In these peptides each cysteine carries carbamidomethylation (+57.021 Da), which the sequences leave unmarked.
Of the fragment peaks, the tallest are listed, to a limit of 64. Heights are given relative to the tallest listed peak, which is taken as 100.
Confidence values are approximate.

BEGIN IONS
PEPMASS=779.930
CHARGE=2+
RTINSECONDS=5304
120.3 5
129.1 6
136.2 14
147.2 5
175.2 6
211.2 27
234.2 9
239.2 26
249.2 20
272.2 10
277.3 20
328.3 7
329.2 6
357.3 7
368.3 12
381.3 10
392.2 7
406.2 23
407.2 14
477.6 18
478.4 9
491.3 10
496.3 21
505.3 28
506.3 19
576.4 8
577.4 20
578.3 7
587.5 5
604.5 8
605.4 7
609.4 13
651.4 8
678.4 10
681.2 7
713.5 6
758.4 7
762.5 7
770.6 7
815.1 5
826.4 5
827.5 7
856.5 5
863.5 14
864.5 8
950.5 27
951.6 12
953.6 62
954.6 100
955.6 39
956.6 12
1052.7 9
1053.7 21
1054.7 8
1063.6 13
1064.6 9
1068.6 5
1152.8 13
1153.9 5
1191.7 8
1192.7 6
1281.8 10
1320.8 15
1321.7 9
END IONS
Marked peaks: {"y1-H2O": 129.1, "y1": 147.2, "a2": 211.2, "y2": 234.2, "b2": 239.2, "b3": 368.3, "y3": 381.3, "b4": 496.3, "y5": 577.4, "y5 M+1": 578.3, "y11-H2O 2+": 587.5, "b5": 609.4, "y6 or b6-H2O": 678.4, "y8": 863.5, "y9": 950.5, "y9 M+1": 951.6, "a9": 954.6, "y10": 1063.6, "y10 M+1": 1064.6, "y11": 1191.7, "y11 M+1": 1192.7, "y12": 1320.8, "y12 M+1": 1321.7}
Suggested sequence: [+26.0157]-VLEQLSGQTPVFSK, probability 85%; else another sequence or form, probability 15%
Share of listed intensity explained: 43%
Bonds covered: 9 of 13
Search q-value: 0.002
Observed mass: 1557.845 Da
Order taken from the database: V1-L2, G7-T9, P10-V11

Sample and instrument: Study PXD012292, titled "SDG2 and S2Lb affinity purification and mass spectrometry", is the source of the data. The origin of the sample is Arabidopsis thaliana. Recorded for this sample: material: seedlings; time: 10 days old. enzyme=trypsin. The instrument was Orbitrap Fusion. Fragment tolerance: 0.5 m/z.